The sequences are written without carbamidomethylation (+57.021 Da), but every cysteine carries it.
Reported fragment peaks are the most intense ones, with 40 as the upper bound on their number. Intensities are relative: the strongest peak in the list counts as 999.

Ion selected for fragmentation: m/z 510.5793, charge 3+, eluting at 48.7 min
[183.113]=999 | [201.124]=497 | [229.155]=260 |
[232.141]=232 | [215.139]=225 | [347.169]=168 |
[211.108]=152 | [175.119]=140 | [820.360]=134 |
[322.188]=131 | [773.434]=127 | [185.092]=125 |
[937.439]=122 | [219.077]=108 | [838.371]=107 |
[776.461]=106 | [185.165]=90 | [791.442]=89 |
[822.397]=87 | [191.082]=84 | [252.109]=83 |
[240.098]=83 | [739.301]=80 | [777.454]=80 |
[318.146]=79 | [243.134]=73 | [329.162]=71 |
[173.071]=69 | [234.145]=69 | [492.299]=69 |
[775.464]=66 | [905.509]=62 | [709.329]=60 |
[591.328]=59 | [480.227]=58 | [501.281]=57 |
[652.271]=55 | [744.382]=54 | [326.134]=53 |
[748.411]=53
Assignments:
- 822.397: y7
- 480.227: y8^2
- 347.169: y2-H2O
- 211.108: b2-H2O
- 326.134: b3-H2O
- 201.124: a2
Proposed peptides:
1. EVDINHGDSVVW[Dioxidation]K (35%)

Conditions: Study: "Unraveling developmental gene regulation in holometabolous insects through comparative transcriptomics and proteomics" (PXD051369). Sample species: Bombyx mori. Sample details: material: whole animal; time: egg, freshly laid (white); stage: egg. The protein sample was treated with trypsin for digestion. The fragmentation method was HCD, and the measurements were made on Orbitrap Exploris 480.